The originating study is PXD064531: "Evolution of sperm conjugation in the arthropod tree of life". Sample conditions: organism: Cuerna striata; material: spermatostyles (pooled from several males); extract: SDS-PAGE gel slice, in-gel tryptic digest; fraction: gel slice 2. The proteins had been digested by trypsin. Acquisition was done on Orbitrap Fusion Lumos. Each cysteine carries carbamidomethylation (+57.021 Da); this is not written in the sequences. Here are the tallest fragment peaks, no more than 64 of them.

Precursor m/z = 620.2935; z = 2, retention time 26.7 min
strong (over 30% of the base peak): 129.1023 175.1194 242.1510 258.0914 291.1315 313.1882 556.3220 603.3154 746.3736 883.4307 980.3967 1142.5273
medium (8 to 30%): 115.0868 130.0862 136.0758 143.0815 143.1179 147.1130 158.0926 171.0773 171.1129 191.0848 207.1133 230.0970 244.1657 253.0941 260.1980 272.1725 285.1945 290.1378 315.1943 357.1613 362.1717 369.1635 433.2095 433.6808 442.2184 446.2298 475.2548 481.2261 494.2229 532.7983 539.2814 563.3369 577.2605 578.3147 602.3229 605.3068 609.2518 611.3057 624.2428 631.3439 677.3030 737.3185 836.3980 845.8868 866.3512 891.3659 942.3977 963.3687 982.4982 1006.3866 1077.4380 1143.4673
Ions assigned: 147.1130 y(1) +K; 260.1980 y(2) +L; 631.3439 y(5) +QEN; 746.3736 y(6) +D; 883.4307 y(7) +H; 442.2184 y(7)^2; 982.4982 y(8) +V; 1142.5273 y(9) +C; 258.0914 b(2) +PC; 357.1613 b(3) +V; 494.2229 b(4) +H; 609.2518 b(5) +D; 866.3512 b(7) +QE; 433.6808 b(7)^2; 980.3967 b(8) +N; 129.1023 y(1)-H2O; 130.0862 y(1)-NH3; 433.2095 y(7)-H2O^2; 963.3687 b(8)-NH3; 230.0970 a(2)
Plausible peptides:
1) PCVHDQENLK: 0.99
Mods: only the fixed ones; Mass error: +0.9 ppm; Share of listed intensity explained: 39%; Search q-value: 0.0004; Protein: Phosphodiesterase (g.20970, A0A1B6F756); Position in protein: 139-148; Measured neutral mass: 1238.572 Da; Residues whose order the peaks leave open: Q6-E7